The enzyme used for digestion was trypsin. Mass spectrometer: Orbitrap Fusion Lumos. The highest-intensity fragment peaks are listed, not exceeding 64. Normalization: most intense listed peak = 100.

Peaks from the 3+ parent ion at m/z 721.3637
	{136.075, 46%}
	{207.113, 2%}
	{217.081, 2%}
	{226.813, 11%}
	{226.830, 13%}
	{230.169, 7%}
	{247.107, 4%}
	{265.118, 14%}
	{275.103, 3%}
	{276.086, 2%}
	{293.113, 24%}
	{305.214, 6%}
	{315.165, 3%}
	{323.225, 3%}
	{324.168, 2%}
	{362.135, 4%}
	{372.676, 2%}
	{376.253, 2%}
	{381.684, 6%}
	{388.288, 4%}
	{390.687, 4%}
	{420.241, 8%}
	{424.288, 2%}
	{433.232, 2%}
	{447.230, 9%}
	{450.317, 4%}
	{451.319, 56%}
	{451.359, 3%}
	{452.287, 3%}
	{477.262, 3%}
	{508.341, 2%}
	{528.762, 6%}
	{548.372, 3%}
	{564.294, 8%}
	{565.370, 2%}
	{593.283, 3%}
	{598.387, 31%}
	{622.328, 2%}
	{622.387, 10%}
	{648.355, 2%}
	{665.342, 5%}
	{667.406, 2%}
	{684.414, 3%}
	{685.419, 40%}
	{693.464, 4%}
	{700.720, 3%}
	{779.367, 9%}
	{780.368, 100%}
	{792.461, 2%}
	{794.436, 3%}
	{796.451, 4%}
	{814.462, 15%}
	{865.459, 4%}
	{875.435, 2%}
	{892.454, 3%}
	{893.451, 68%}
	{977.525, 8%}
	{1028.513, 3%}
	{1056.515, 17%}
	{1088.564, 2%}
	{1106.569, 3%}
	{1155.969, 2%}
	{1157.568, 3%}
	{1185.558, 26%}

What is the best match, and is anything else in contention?
[TMTpro]-N[Deamidated]GSTDIYEYESFK[TMTpro]
Reliability: 99%
Alternatives: -

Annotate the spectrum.
mz,ion
451.319,y1
598.387,y2
685.419,y3
814.462,y4
977.525,y5
1106.569,y6
420.241,b1
477.262,b2
564.294,b3
665.342,b4
780.368,b5
893.451,b6
1056.515,b7
1185.558,b8
667.406,y3-H2O
796.451,y4-H2O
1088.564,y6-H2O
875.435,b6-H2O
865.459,a6
1157.568,a8
217.081,internal-TD
265.118,internal-YE-CO
275.103,internal-YE-H2O
293.113,internal-YE
136.075,imm(Y)
305.214,cleaved tag

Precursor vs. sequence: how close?
By calculation the m/z is 721.3644, which means an error of -0.9 ppm.

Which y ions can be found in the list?
y1, y2, y3, y4, y5 and y6.